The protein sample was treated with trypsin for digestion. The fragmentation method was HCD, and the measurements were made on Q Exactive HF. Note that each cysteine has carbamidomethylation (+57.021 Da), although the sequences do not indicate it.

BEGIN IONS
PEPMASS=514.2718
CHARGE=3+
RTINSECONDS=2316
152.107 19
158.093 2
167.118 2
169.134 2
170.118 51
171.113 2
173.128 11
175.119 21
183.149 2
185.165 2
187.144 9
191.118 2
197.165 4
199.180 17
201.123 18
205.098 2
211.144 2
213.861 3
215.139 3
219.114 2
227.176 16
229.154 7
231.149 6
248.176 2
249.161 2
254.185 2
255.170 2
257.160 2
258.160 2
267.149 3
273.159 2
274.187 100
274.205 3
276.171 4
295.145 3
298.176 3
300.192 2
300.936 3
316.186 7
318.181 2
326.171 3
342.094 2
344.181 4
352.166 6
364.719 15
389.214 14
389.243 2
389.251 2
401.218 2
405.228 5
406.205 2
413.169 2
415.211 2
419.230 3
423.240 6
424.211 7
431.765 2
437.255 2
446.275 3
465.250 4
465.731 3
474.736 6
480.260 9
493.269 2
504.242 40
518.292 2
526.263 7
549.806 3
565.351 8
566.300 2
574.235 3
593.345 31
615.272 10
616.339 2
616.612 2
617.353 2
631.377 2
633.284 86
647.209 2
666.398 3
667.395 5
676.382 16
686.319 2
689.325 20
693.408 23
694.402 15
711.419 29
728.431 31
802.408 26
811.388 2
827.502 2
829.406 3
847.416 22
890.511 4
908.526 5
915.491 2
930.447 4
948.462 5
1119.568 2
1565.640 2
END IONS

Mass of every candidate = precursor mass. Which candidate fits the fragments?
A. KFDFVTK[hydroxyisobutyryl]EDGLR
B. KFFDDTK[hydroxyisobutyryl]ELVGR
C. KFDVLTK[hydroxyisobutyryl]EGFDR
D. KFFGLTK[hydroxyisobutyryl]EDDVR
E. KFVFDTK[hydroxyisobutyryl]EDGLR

Best fit: D
Matched b and y ions stand at 2 for A, 3 for B, 3 for C, 14 for D and 2 for E.

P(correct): 90%
Peak assignments: 158.093: y1-NH3 | 171.113: int GL | 175.119: y1 | 187.144: int LT-CO | 205.098: int FG | 215.139: int LT | 248.176: a2 | 257.160: y2-NH3 | 258.160: b2-H2O | 267.149: int FF-CO | 274.187: y2 | 276.171: b2 | 295.145: int FF | 298.176: int TK[hydroxyisobutyryl]-H2O | 316.186: int TK[hydroxyisobutyryl] | 318.181: int FGL | 326.171: int K[hydroxyisobutyryl]E-H2O | 344.181: int K[hydroxyisobutyryl]E | 352.166: int FFG | 389.214: y3 | 405.228: b3-H2O | 415.211: y6-H2O++ | 419.230: int FGLT | 423.240: b3 | 424.211: y6++ | 465.250: int FFGL | 465.731: y7-H2O++ | 474.736: y7++ | 480.260: b4 | 504.242: y4 | 565.351: a5 | 574.235: int K[hydroxyisobutyryl]EDD | 593.345: b5 | 615.272: y5-H2O | 633.284: y5 | 676.382: b6-H2O | 829.406: y6-H2O | 847.416: y6 | 890.511: b7-H2O | 908.526: b7 | 930.447: y7-H2O | 948.462: y7